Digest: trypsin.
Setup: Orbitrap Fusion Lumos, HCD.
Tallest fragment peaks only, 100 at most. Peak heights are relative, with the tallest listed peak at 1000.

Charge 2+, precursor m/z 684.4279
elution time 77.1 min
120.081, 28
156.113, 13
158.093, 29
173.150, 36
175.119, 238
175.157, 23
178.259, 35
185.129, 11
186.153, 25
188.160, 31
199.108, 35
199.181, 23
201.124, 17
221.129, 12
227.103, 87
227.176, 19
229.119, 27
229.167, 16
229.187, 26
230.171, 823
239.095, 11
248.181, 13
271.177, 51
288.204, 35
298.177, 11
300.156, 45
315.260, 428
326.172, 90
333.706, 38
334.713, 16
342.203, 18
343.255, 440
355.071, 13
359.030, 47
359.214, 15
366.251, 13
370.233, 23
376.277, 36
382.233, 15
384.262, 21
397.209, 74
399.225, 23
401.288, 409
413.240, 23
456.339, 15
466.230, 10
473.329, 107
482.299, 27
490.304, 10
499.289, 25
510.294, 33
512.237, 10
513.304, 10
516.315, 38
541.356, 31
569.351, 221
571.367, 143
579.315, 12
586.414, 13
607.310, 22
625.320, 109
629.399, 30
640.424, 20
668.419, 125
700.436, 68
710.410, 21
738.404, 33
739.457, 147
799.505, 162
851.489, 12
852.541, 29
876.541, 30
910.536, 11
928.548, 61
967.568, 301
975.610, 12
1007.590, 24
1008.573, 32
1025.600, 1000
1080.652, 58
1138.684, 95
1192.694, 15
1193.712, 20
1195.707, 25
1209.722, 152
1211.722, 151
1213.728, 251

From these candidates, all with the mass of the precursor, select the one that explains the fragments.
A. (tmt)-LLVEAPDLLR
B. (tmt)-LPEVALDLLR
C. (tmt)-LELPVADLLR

Option B. Counting the matched b and y ions gives 12 for A, 17 for B and 11 for C.

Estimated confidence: 0.99
Fragment annotation:
y9: 1025.600
cleaved tag: 230.171
b1: 343.255
a1: 315.260
y3: 401.288
b7: 967.568
y1: 175.119
b3: 569.351
y7: 799.505
b5: 739.457
b4: 668.419
int(PEVALD): 625.320
int(PEV): 326.172
int(PE): 227.103
int(PEVA): 397.209
y6: 700.436
y8: 928.548
b8: 1080.652
y2-NH3: 271.177
int(EVA): 300.156
y4: 516.315
int(PE-CO): 199.108
y2: 288.204
int(PEVAL): 510.294
y9-NH3: 1008.573
a3: 541.356
y5: 629.399
b6: 852.541
y1-NH3: 158.093
int(EV): 229.119
y4-NH3: 499.289
y9-H2O: 1007.590
int(VALD): 399.225
int(LL-CO): 199.181
int(EVAL): 413.240
y3-NH3: 384.262
a4: 640.424
int(LL): 227.176
int(LDL): 342.203
int(EV-CO): 201.124
int(AL): 185.129
y8-H2O: 910.536
y9²⁺: 513.304